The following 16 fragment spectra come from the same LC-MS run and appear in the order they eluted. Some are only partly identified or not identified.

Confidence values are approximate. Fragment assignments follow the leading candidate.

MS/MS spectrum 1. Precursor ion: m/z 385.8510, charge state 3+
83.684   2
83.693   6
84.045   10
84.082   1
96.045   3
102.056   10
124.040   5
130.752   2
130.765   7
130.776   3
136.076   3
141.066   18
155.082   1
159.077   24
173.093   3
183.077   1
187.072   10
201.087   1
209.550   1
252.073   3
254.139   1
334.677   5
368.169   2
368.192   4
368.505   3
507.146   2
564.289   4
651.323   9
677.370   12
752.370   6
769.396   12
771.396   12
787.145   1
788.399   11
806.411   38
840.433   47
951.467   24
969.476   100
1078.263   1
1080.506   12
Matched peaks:
84.05,imm(E-H2O)
102.06,imm(E)
136.08,imm(Y)
155.08,internal-AT-H2O
159.08,a_2
173.09,internal-AT
183.08,internal-EA-H2O
187.07,b_2
201.09,internal-EA
334.68,y_5²⁺
564.29,y_4-NH3
651.32,y_5-NH3
752.37,y_6-NH3
769.40,y_6
840.43,y_7
951.47,y_8-H2O
969.48,y_8
1080.51,y_9-H2O
Shortlist:
#1 GEEATSSRRY	fairly confident

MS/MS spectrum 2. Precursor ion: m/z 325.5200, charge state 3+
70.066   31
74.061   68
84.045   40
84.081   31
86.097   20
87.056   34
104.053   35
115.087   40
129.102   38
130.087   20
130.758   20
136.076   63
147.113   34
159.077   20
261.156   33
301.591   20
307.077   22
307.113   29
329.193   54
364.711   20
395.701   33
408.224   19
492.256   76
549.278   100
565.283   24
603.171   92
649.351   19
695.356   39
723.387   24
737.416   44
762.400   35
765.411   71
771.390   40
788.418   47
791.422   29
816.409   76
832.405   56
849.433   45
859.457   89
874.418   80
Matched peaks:
74.06,y_1²⁺
84.05,imm(Q-NH3)
84.08,imm(K-NH3)
86.10,imm(L/I)
87.06,imm(N)
104.05,imm(M)
115.09,a_2
129.10,y_1-H2O
130.09,y_1-NH3
147.11,y_1
408.22,y_7-NH3²⁺
Shortlist:
#1 AAQKNMALK	tentative

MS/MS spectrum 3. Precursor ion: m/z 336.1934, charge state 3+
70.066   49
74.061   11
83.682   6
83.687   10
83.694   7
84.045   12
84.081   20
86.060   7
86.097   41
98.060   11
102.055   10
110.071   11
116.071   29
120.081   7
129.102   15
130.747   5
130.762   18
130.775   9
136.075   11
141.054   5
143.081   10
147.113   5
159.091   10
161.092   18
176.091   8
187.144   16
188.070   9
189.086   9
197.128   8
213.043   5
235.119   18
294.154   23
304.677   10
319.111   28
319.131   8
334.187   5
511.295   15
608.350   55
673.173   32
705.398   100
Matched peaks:
70.07,imm(P)
74.06,y_1²⁺
84.05,imm(Q-NH3)
84.08,imm(K-NH3)
86.10,imm(L/I)
110.07,imm(H)
129.10,y_1-H2O
147.11,y_1
161.09,a_2
189.09,b_2
235.12,internal-PH
304.68,y_5²⁺
334.19,internal-PHV
511.30,y_4
608.35,y_5
705.40,y_6
Shortlist:
#1 STIPPHVQK	confident

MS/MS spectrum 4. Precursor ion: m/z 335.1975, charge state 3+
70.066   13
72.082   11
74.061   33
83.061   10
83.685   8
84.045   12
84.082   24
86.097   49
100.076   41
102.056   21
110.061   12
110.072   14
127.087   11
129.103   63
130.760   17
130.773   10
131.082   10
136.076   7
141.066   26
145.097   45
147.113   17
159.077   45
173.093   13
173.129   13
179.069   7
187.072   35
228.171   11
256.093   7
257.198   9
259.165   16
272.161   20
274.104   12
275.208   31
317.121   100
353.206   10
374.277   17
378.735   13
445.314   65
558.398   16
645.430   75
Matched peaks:
72.08,imm(V)
74.06,y_1²⁺
84.05,imm(E-H2O)
84.08,imm(K-NH3)
86.10,imm(L/I)
102.06,imm(E)
129.10,y_1-H2O
145.10,a_2
147.11,y_1
173.09,b_2
256.09,internal-GES-H2O
257.20,y_2-H2O
272.16,internal-SIA
274.10,internal-GES
275.21,y_2
374.28,y_3
378.74,y_7-H2O²⁺
445.31,y_4
558.40,y_5
645.43,y_6
Shortlist:
#1 ATGESIAVKK	confident

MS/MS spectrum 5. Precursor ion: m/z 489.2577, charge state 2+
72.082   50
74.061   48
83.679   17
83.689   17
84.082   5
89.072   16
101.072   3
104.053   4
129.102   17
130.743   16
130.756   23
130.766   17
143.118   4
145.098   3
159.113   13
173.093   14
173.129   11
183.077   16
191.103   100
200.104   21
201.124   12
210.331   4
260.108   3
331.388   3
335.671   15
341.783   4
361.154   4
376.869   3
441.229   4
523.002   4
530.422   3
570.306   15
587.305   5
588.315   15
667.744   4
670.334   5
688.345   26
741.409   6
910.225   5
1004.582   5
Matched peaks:
72.08,imm(V)
74.06,imm(T)
84.08,imm(K-NH3)
101.07,imm(Q)
104.05,imm(M)
173.09,y_2-H2O
173.13,internal-TV-CO
183.08,b_2-NH3
191.10,y_2
200.10,b_2
201.12,internal-TV
260.11,internal-MQ
335.67,b_6-H2O²⁺
361.15,internal-MQT
441.23,b_4-H2O
587.31,b_5
670.33,b_6-H2O
688.35,b_6
Shortlist:
#1 AQKMQTVTA	confident

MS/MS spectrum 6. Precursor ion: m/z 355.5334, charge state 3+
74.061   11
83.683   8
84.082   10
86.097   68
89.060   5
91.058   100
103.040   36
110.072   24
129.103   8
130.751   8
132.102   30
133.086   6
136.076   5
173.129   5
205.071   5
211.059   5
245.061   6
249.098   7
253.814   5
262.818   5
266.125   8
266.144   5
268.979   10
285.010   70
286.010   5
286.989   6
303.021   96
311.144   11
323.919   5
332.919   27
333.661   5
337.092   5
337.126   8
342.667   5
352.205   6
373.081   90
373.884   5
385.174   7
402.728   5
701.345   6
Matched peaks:
74.06,imm(T)
84.08,imm(K-NH3)
86.10,imm(L/I)
110.07,imm(H)
132.10,y_1
249.10,b_2-NH3
266.13,b_2
266.14,b_4²⁺
385.17,b_3-H2O
Shortlist:
#1 HQHKSITTL	fairly confident

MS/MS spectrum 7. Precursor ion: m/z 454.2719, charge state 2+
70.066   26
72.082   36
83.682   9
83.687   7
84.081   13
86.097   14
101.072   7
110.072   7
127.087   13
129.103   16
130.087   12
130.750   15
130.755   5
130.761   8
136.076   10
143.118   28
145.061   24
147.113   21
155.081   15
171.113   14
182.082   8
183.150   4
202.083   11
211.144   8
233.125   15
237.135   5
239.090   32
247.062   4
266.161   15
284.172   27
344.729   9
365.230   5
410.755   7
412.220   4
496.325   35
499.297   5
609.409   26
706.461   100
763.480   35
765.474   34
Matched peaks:
70.07,imm(P)
72.08,imm(V)
84.08,imm(K-NH3)
86.10,imm(L/I)
110.07,imm(H)
127.09,internal-GP-CO
129.10,y_1-H2O
130.09,y_1-NH3
145.06,b_2
147.11,y_1
155.08,internal-GP
183.15,internal-PL-CO
202.08,b_3
211.14,internal-PL
237.14,internal-VH
266.16,y_2-H2O
284.17,y_2
365.23,y_3-H2O
410.76,y_8²⁺
412.22,b_5
496.33,y_4
609.41,y_5
706.46,y_6
763.48,y_7
Shortlist:
#1 SGGPLIVHK	confident

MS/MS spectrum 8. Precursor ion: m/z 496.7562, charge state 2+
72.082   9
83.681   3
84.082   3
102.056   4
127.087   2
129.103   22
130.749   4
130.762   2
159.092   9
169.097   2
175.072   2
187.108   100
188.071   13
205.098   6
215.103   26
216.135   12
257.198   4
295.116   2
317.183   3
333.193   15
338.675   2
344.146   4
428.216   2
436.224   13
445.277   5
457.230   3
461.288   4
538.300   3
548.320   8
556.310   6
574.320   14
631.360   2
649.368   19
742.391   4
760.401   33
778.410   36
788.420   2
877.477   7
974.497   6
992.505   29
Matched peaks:
72.08,imm(V)
84.08,imm(K-NH3)
102.06,imm(E)
159.09,imm(W)
187.11,a_2
205.10,y_1
215.10,b_2
216.14,internal-SK
257.20,internal-KK
317.18,internal-TSK
333.19,y_2
344.15,b_3
445.28,internal-TSKK
461.29,y_3
548.32,y_4
631.36,y_5-H2O
649.37,y_5
760.40,y_6-H2O
778.41,y_6
788.42,b_7
877.48,y_7
992.51,prec
Shortlist:
#1 DVETSKKW	confident

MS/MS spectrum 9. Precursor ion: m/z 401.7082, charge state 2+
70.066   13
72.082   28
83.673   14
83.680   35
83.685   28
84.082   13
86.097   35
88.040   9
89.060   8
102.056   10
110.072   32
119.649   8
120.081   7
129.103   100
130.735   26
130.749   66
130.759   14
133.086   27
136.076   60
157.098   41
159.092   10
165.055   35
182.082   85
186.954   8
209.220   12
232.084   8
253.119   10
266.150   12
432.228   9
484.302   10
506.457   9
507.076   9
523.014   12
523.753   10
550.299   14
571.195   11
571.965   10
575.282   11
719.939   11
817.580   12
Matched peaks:
70.07,imm(P)
72.08,imm(V)
129.10,a_2
136.08,imm(Y)
157.10,b_2
182.08,y_1
253.12,y_2
266.15,internal-APP
550.30,b_7
575.28,y_6
Shortlist:
#1 GVAPPAGAY	confident

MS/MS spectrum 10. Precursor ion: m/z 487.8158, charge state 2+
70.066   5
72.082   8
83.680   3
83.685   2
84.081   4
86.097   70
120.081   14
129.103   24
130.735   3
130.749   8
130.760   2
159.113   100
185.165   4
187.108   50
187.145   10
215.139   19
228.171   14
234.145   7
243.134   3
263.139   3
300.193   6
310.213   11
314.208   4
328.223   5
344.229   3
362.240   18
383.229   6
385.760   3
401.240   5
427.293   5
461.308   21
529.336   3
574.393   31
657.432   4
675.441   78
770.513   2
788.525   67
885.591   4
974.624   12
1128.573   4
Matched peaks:
72.08,imm(V)
84.08,imm(K-NH3)
86.10,imm(L/I)
129.10,y_1-H2O
159.11,a_2
187.11,b_2
187.15,internal-IT-CO
215.14,internal-IT
228.17,internal-VK
234.15,y_2
300.19,b_3
310.21,internal-ITI-H2O
314.21,internal-VIT
328.22,internal-ITI
344.23,y_3-H2O
362.24,y_3
383.23,b_4-H2O
385.76,y_7-H2O²⁺
401.24,b_4
427.29,internal-VITI
461.31,y_4
574.39,y_5
657.43,y_6-H2O
675.44,y_6
770.51,y_7-H2O
788.53,y_7
974.62,prec
Shortlist:
#1 SVITIVKSK	confident

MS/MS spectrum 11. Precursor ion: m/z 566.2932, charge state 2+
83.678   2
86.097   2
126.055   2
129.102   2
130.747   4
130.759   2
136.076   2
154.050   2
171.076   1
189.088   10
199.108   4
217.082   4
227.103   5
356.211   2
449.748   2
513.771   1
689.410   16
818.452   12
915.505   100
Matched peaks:
86.10,imm(L/I)
189.09,a_2
199.11,internal-EP-CO
217.08,b_2
227.10,internal-EP
449.75,y_7-NH3²⁺
513.77,y_8-H2O²⁺
689.41,y_5
818.45,y_6
915.51,y_7
Shortlist:
#1 SEPESIRKW	fairly confident

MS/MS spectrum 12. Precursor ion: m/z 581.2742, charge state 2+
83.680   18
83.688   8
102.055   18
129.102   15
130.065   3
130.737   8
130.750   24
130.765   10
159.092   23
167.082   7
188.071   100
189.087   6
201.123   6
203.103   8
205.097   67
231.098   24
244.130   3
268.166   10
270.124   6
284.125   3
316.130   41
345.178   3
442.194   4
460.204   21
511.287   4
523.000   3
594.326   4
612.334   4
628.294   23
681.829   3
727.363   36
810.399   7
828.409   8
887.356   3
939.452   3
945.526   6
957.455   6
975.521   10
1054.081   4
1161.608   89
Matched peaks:
102.06,imm(E)
159.09,imm(W)
189.09,a_2
205.10,y_1
268.17,internal-PAV
270.12,b_5-H2O²⁺
284.13,internal-DPA
316.13,y_2-H2O
345.18,b_3
442.19,b_4-H2O
460.20,b_4
628.29,b_6
727.36,b_7
810.40,b_8-H2O
828.41,b_8
957.46,b_9
Shortlist:
#1 DTKDPAVTEW	confident

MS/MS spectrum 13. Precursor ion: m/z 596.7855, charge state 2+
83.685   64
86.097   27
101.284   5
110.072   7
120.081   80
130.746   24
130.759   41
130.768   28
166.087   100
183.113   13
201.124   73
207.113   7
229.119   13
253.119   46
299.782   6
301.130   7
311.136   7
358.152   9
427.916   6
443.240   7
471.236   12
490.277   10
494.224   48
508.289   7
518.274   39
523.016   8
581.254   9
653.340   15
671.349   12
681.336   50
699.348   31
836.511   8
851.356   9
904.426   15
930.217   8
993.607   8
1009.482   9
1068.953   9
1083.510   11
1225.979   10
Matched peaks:
86.10,imm(L/I)
110.07,imm(H)
120.08,imm(F)
166.09,y_1
201.12,a_2
229.12,b_2
253.12,y_2
301.13,internal-HY
358.15,internal-GHY
471.24,internal-IGHY
494.22,y_5
518.27,b_5-H2O
671.35,a_6
681.34,b_6-H2O
699.35,b_6
1009.48,b_10-H2O
Shortlist:
#1 EVIGHYPGSSF	confident

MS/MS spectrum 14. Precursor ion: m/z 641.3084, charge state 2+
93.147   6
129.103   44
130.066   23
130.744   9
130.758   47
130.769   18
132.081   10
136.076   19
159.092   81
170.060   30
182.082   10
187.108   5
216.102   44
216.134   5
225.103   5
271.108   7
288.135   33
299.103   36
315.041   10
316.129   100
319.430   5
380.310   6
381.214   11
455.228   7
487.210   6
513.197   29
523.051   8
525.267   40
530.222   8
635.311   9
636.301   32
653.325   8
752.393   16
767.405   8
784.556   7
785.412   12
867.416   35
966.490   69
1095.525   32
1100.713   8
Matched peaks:
136.08,imm(Y)
159.09,imm(W)
182.08,y_1
216.13,internal-SK
288.14,a_2
316.13,b_2
381.21,y_3
525.27,y_5
530.22,b_4
635.31,y_6-H2O
636.30,y_6-NH3
653.33,y_6
752.39,y_7
867.42,y_8
966.49,y_9
1095.53,y_10
Shortlist:
#1 WEVDVQGSKAY	confident

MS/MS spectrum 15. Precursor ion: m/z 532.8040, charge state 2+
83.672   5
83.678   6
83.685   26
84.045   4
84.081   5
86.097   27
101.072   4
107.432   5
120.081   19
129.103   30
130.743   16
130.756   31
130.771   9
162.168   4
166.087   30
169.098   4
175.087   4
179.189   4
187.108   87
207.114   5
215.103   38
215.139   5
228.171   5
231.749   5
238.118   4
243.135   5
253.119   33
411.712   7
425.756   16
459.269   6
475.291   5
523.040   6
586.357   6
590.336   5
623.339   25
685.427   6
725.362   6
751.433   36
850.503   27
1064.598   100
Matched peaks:
84.05,imm(E-H2O)
84.08,imm(K-NH3)
86.10,imm(L/I)
120.08,imm(F)
166.09,y_1
187.11,a_2
215.10,b_2
215.14,internal-IE-CO
228.17,internal-VK
243.14,internal-IE
253.12,y_2
425.76,y_7²⁺
475.29,y_8²⁺
623.34,y_5
751.43,y_6
850.50,y_7
1064.60,prec
Shortlist:
#1 DVVKKIESF	confident

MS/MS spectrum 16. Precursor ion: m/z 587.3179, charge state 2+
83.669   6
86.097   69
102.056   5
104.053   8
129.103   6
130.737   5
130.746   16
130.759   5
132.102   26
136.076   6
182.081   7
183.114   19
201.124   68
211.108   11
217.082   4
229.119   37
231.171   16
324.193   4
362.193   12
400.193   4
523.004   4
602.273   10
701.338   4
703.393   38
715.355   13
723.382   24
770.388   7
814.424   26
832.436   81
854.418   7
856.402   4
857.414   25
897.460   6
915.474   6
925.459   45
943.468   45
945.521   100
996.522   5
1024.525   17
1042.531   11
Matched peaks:
86.10,imm(L/I)
102.06,a_1
104.05,imm(M)
132.10,y_1
201.12,a_2
211.11,b_2-H2O
229.12,b_2
231.17,y_2
324.19,b_3-H2O
362.19,b_6-H2O²⁺
400.19,internal-ENR
703.39,y_6
723.38,b_6-H2O
814.42,y_7-H2O
832.44,y_7
854.42,b_7-H2O
915.47,a_8
925.46,b_8-H2O
943.47,b_8
945.52,y_8
1024.53,b_9-H2O
1042.53,b_9
Shortlist:
#1 EVIENRMAVL	confident

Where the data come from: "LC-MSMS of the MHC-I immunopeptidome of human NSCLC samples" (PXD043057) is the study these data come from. The sample derives from Homo sapiens. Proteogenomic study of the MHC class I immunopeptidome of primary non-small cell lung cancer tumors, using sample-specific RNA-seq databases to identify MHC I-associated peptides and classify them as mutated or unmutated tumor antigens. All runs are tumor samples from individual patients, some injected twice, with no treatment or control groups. Frozen tumor tissue homogenized in CHAPS lysis buffer; MHC I complexes immunoprecipitated with W6/32 antibody beads, acid-eluted, peptides desalted on C18 stage tips; label-free nanoLC-MS/MS (C18, positive mode) on Q Exactive HF or Orbitrap Exploris 480. The sample: material: lung tumor tissue; clinical group: non-small cell lung carcinoma; extract: MHC class I immunoprecipitation (W6/32), eluted peptides. Which protease was used? None; the peptides were measured undigested.